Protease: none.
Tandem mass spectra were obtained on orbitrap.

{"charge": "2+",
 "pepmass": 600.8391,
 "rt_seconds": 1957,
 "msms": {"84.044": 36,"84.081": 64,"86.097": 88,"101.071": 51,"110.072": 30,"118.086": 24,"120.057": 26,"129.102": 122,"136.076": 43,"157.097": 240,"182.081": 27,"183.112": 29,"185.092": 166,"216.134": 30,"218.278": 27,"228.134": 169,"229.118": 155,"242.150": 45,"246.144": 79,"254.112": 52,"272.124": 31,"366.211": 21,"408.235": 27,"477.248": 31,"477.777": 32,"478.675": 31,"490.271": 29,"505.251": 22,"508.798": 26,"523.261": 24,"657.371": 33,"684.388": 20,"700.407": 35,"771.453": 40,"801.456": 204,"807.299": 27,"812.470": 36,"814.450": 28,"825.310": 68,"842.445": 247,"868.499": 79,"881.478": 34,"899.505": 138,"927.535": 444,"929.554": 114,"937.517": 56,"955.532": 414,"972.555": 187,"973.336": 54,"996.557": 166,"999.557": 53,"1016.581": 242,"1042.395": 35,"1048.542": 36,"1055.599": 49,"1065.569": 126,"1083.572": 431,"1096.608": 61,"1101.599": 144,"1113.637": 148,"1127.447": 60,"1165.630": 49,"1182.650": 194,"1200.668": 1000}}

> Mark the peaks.
84.044 = imm. Q-NH3, 84.081 = imm. K-NH3, 86.097 = imm. L/I, 101.071 = imm. Q, 118.086 = y(1), 157.097 = a(2), 185.092 = b(2), 216.134 = int SK, 228.134 = y(2)-H2O, 229.118 = y(2)-NH3, 242.150 = int QI, 246.144 = y(2), 254.112 = b(3)-H2O, 272.124 = b(3), 508.798 = y(9)++, 657.371 = b(6), 700.407 = y(6), 801.456 = y(7), 814.450 = a(8), 842.445 = b(8), 927.535 = a(9), 929.554 = y(8), 937.517 = b(9)-H2O, 955.532 = b(9), 999.557 = y(9)-NH3, 1016.581 = y(9), 1065.569 = b(10)-H2O, 1096.608 = y(10)-NH3, 1113.637 = y(10), 1200.668 = precursor

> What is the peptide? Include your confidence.
SPSKTRGQIQV
Match confidence: 0.99

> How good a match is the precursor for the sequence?
Calculation gives m/z 600.8384, hence an error of +1.2 ppm.

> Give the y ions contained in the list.
y1, y2, y6, y7, y8, y9 and y10.

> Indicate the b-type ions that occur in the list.
b2, b3, b6, b8 and b9.

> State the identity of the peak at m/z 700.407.
Ion: y(6). m/z: 700.407. Corresponds to the last 6 residues (RGQIQV), charge 1+.